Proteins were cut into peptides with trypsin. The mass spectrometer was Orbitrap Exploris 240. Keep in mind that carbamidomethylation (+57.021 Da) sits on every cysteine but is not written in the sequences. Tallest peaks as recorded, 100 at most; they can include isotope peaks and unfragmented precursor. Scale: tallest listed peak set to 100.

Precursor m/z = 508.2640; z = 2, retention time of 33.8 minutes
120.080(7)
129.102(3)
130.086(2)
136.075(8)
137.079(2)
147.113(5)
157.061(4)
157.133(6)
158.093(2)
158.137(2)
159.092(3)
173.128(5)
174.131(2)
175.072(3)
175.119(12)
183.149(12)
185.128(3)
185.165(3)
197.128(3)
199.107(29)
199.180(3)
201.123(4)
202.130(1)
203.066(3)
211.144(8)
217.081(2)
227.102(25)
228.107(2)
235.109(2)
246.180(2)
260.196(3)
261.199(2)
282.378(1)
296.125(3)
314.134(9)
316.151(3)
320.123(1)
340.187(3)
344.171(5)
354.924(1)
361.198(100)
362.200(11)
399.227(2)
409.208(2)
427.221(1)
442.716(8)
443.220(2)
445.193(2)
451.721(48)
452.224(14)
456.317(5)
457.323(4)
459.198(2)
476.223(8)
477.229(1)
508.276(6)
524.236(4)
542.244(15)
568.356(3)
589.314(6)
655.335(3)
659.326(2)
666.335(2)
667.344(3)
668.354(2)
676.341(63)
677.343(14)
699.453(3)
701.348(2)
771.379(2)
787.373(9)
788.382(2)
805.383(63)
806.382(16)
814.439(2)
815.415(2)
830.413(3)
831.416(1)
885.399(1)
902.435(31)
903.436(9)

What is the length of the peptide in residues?
8 residues in total.

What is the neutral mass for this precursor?
A neutral mass of 1014.513 Da follows from (m/z − 1.00728) × 2.

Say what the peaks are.
175.12 -> y1; 361.20 -> y2; 476.22 -> y3; 589.31 -> y4; 676.34 -> y5; 805.38 -> y6; 902.44 -> y7; 451.72 -> y7(2+); 211.14 -> b2; 340.19 -> b3; 427.22 -> b4; 655.34 -> b6; 158.09 -> y1-NH3; 344.17 -> y2-NH3; 459.20 -> y3-NH3; 787.37 -> y6-H2O; 442.72 -> y7-H2O(2+); 409.21 -> b4-H2O; 183.15 -> a2; 399.23 -> a4; 173.13 -> internal SI-CO; 199.11 -> internal PE-CO; 201.12 -> internal SI; 217.08 -> internal ES; 227.10 -> internal PE; 296.13 -> internal PES-H2O; 314.13 -> internal PES; 316.15 -> internal SID; 445.19 -> internal ESID; 542.24 -> internal PESID; 159.09 -> W immonium; 174.13 -> internal SI-CO M+1; 228.11 -> internal PE M+1; 362.20 -> y2 M+1; 443.22 -> y7-H2O(2+) M+1; 452.22 -> y7(2+) M+1; 477.23 -> y3 M+1; 677.34 -> y5 M+1; 788.38 -> y6-H2O M+1; 806.38 -> y6 M+1; 903.44 -> y7 M+1

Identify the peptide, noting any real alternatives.
LPESIDWR
Estimated confidence: high

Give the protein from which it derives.
Actinidain (OLEA9_A101667, A0A8S0SGJ4), residues 137 to 144 (not unique: other genes encoding it, 2).

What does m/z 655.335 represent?
The ion b6 accounts for m/z 655.335: the first 6 residues (LPESID), charge 1+.